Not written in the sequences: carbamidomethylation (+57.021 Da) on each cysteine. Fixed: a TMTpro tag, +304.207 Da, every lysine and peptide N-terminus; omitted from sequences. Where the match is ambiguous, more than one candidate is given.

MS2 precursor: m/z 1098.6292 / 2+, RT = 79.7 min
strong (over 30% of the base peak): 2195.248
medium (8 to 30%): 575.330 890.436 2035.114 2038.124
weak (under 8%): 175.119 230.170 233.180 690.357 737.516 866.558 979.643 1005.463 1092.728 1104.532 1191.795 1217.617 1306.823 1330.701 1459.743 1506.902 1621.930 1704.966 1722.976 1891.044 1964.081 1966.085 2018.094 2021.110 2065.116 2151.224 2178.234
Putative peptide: KELIVDAEDTWIR - 0.99
Chemical formula: C87[13C]14H164N20[15N]4O29 | Share of listed intensity explained: 35% | Protein match: Tenascin-R (Tnr, Q05546) | Order taken from the database: A7-E8, W11-I12
Fragment ions:
175.119  y1
575.330  y4
690.357  y5
737.516  b1
866.558  b2
890.436  y7
979.643  b3
1005.463  y8
1092.728  b4
1104.532  y9
1191.795  b5
1217.617  y10
1306.823  b6
1330.701  y11
1459.743  y12
1506.902  b8
1621.930  b9
1704.966  b10-H2O
1722.976  b10
1891.044  b11-H2O

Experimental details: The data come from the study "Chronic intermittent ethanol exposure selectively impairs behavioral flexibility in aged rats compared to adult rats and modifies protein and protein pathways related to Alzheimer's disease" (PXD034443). This sample is of Rattus norvegicus origin. Sample details: material: hippocampus; time: aged (70 weeks old at start); tmt mix: ethanol gavage and water gavage rats; fraction: 2. enzyme=trypsin. The spectra were recorded on Q Exactive HF.